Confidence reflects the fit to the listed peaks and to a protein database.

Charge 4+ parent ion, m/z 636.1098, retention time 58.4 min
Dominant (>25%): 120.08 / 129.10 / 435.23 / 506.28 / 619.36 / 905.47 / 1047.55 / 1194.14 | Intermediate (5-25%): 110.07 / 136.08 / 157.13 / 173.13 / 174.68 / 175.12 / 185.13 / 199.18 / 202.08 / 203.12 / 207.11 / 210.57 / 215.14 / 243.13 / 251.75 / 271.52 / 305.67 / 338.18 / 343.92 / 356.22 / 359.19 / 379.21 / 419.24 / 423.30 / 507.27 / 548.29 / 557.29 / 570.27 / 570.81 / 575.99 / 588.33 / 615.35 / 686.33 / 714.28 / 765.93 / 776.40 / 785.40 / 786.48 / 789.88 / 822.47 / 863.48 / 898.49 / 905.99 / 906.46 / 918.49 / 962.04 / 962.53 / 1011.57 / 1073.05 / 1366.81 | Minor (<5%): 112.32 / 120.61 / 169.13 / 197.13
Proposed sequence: SKTTHMVLLEIIKEEGLLAPYR (confidence 98%)
Modifications: none
Theoretical neutral mass: 2540.4036 Da
Cleavages seen: 13 of 21
Protein's organism: Homo sapiens
Order not fixed by the main ion series: S1-M6, E15-L17
What each peak is:
110.07  imm. H
136.08  imm. Y
157.13  internal-LA-CO
175.12  y1
185.13  internal-LA
215.14  internal-LE-CO
243.13  internal-LE
338.18  y2
356.22  internal-LLE
435.23  y3
506.28  y4
570.81  b10^2
588.33  y10^2
619.36  y5
686.33  b6
765.93  y13^2
785.40  b7
822.47  y14^2
898.49  b8
918.49  y8
962.04  b17^2
1011.57  b9
1047.55  y9

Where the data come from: organism=Homo sapiens. Digestion: trypsin. Peptide fragmentation: HCD.